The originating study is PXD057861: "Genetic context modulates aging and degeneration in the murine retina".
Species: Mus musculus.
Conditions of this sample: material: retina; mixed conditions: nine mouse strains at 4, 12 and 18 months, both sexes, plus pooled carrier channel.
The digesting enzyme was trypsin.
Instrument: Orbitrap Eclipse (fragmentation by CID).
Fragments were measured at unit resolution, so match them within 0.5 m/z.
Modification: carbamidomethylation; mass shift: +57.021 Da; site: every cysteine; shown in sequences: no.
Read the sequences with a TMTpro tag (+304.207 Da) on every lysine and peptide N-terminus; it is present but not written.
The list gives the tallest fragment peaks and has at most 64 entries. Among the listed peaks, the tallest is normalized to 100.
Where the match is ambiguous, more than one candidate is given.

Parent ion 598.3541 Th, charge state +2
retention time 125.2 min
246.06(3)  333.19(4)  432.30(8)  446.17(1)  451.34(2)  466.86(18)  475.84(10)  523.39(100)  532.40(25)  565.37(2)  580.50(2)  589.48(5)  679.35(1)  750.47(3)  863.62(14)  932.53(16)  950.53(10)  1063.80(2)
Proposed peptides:
1. FLNALSLN - 99%
Modified residues: only the fixed ones | Elemental formula: C49[13C]7H91N11[15N]2O15 | Calculated mass: 1194.6933 Da | Intensity explained: 27% | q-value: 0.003 | Measured neutral mass: 1194.694 Da | Residues whose order the peaks leave open: F1-L2
Interpreted peaks: 246.06 (y(2)), 333.19 (y(3)), 565.37 (b(2)), 679.35 (b(3)), 750.47 (b(4)), 863.62 (b(5)), 950.53 (b(6)), 1063.80 (b(7)), 932.53 (b(6)-H2O), 589.48 (precursor-H2O++)